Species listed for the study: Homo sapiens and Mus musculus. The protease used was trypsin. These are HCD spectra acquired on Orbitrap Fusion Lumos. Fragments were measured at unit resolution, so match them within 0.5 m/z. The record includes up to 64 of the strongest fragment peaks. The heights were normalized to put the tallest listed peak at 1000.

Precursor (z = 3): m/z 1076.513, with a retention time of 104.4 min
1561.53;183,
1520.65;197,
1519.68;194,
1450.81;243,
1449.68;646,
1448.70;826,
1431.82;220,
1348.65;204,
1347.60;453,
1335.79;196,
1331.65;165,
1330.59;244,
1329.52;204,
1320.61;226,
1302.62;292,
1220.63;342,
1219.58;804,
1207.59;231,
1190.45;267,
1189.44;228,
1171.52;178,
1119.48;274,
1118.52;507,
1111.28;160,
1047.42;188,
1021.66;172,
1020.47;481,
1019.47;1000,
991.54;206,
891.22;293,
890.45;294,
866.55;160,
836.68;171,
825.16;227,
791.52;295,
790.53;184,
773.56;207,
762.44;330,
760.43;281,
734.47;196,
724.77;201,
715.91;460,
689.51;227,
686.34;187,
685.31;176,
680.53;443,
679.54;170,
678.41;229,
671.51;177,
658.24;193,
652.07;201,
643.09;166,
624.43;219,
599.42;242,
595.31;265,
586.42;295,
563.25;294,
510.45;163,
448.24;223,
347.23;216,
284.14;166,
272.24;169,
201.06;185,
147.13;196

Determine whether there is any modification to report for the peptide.
Affirmative: N-ethylmaleimide on C21.

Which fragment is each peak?
| m/z | ion |
|---|---|
| 147.13 | y1 +K |
| 347.23 | y3 +TV |
| 448.24 | y4 +T |
| 563.25 | y5 +D |
| 678.41 | y6 +D |
| 791.52 | y7 +L |
| 1118.52 | y9 +VC(+125.05) |
| 1219.58 | y10 +T |
| 1347.60 | y11 +Q |
| 599.42 | b5 |
| 762.44 | b6 +Y |
| 1207.59 | b10 |
| 1320.61 | b11 +I |
| 689.51 | b12²⁺ +G |
| 1519.68 | b14 +AA |
| 760.43 | b14²⁺ |
| 1330.59 | y11-NH3 |
| 1189.44 | b10-H2O |
| 1190.45 | b10-NH3 |
| 1302.62 | b11-H2O |
| 825.16 | b15-H2O²⁺ |
| 734.47 | a6 |
| 991.54 | a8 |
| 510.45 | b8²⁺ or y8²⁺ |
| 724.77 | b13²⁺ or y12²⁺ |
| 1019.47 | y8 or b8 |
| 1448.70 | y12 or b13 |
| 1119.48 | y9 13C |
| 1220.63 | y10 13C |
| 1331.65 | y11-NH3 13C |
| 1348.65 | y11 13C |
| 1520.65 | b14 13C |

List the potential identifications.
GQFHEYQESTIGAAFLTQTVC(+125.05)LDDTTVK [99%]

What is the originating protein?
Ras-related protein Rab-5C (RAB5C, P51148, Homo sapiens), residues 44 to 71 (shared; other genes: 1).

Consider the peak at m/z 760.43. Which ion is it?
The ion b14²⁺ accounts for m/z 760.43: the first 14 residues (GQFHEYQESTIGAA), charge 2+.

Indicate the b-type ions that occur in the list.
b5, b6, b10, b11, b12 and b14.